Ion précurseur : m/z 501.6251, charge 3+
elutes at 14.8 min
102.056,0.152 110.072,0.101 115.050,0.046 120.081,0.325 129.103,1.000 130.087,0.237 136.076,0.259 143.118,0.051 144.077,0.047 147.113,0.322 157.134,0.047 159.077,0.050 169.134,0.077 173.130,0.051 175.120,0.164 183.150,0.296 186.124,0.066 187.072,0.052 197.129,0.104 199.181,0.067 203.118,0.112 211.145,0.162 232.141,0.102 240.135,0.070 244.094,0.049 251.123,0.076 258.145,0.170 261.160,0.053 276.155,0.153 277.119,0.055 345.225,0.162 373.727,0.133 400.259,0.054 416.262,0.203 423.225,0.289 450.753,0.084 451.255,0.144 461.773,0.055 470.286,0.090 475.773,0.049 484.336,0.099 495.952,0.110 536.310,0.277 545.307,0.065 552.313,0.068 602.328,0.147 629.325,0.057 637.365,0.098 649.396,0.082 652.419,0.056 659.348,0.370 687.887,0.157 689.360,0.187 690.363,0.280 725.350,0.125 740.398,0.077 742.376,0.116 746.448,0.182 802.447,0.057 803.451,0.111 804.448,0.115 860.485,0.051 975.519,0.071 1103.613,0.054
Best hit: KTGIKDNPLIFEK
P(correct): 99%
Next best: none in contention
PTMs: none | Formula: C69H115N17O20 | Theoretical neutral mass: 1501.8504 Da | Explained intensity: 47% | Source protein: 60S ribosomal protein L7a (PF3D7_1424400, Q8ILL2) | Observed mass: 1501.853 Da | Order taken from the database: G3-I4
Peak annotations: 147.113 [y1], 276.155 [y2], 423.225 [y3], 536.310 [y4], 649.396 [y5], 746.448 [y6], 373.727 [y6++], 860.485 [y7], 975.519 [y8], 1103.613 [y9], 552.313 [y9++], 637.365 [y11++], 687.887 [y12++], 400.259 [b4], 129.103 [y1-H2O], 130.087 [y1-NH3], 258.145 [y2-H2O], 740.398 [b7-NH3], 475.773 [b9-NH3++], 495.952 [precursor-NH3+++], 102.056 [imm E], 120.081 [imm F]

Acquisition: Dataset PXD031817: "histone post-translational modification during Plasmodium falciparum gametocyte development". The sample derives from Plasmodium falciparum 3D7. The sample: strain: 3D7; material: gametocytes; extract: acid-extracted histones, in-gel digest. The digesting enzyme was trypsin. The peptides were measured on Q Exactive Plus.